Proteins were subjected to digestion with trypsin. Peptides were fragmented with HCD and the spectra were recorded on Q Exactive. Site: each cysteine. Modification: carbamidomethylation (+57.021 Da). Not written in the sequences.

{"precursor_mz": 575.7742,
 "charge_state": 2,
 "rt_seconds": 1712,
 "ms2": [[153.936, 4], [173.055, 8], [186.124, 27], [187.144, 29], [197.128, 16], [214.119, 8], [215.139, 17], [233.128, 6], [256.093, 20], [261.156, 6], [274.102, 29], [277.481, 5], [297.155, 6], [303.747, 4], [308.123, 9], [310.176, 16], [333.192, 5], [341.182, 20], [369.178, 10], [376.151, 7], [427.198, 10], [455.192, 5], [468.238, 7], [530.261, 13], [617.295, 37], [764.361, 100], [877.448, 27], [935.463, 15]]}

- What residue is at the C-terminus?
  Lysine, written K.

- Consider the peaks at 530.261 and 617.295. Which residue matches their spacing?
  That is a gap of 87.034, so it matches serine (S) (residue mass 87.032).

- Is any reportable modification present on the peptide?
  No modifications to list.

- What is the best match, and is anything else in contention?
  GDTLFSGYYK
Estimated probability: 99%

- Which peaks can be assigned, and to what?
  310.176 (y2); 530.261 (y4); 617.295 (y5); 764.361 (y6); 877.448 (y7); 173.055 (b2); 274.102 (b3); 256.093 (b3-18); 369.178 (b4-18); 187.144 (int(TL-28)); 197.128 (int(TL-18)); 215.139 (int(TL)); 308.123 (int(SGY)); 455.192 (int(FSGY))